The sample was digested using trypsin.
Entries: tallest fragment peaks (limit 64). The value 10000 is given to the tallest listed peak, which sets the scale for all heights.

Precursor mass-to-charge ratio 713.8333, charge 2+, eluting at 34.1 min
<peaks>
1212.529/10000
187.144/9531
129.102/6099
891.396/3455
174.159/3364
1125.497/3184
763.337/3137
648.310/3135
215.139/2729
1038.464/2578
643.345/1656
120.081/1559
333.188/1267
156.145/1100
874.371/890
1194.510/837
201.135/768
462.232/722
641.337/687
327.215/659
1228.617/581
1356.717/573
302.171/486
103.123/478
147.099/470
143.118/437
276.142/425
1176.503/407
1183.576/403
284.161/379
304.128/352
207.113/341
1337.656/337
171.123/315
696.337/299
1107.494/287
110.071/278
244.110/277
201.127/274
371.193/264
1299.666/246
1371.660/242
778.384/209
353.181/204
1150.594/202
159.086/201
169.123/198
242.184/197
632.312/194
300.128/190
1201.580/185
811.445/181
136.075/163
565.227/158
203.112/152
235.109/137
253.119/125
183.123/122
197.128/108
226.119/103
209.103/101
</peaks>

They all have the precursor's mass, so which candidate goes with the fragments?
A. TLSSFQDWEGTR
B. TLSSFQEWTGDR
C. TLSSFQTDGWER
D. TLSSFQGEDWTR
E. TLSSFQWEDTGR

Answer: A
Matching the b and y ions to the spectrum gives 10 for A, 7 for B, 7 for C, 7 for D and 8 for E.

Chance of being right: 99%
Assignments:
1212.529: y10
187.144: a2
891.396: y7
1125.497: y9
763.337: y6
648.310: y5
215.139: b2
1038.464: y8
120.081: imm(F)
333.188: y3
874.371: y7-NH3
1194.510: y10-H2O
462.232: y4
302.171: b3
284.161: b3-H2O
207.113: internal SF-CO
1107.494: y9-H2O
371.193: b4-H2O
235.109: internal SF
197.128: b2-H2O